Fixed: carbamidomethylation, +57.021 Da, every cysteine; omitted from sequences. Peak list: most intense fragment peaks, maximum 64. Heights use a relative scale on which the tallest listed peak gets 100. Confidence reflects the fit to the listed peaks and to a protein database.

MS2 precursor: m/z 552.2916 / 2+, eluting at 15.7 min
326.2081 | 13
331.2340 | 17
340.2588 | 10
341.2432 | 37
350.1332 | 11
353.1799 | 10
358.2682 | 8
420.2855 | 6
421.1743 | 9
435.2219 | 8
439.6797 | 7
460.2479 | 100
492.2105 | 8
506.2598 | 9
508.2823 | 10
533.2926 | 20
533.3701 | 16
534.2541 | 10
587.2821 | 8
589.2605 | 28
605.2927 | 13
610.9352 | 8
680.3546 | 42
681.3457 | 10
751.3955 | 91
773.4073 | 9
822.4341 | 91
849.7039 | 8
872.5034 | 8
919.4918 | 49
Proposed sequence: [Acetyl]-AAPAAFSDIAK (99%)
PTMs: acetylation on the N-terminus; Calculated monoisotopic mass: 1102.5659 Da; Precursor error: +2.5 ppm; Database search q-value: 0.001
Peak labels:
- y(3), 331.23
- int(FSD), 350.13
- b(4), 353.18
- int(AFSD), 421.17
- y(9)^2+, 460.25
- y(5), 533.29
- int(PAAFSD), 589.26
- y(6), 680.35
- y(7), 751.40
- y(8), 822.43
- y(9), 919.49

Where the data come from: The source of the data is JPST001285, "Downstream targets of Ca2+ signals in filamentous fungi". The study asks how calcium signals in hyphae of the filamentous fungus Aspergillus nidulans are passed to downstream targets. GFP- or RFP-tagged calmodulin and the calmodulin-dependent kinases CmkA, CmkB and CmkC were immunoprecipitated, and co-precipitating proteins were identified by LC-MS/MS against an untagged wild type control. This dataset holds two runs from the CmkC pull-down. Experimental condition: organism: Aspergillus nidulans. Proteins were cut into peptides with trypsin. Fragment spectra were generated by HCD and measured on Q Exactive.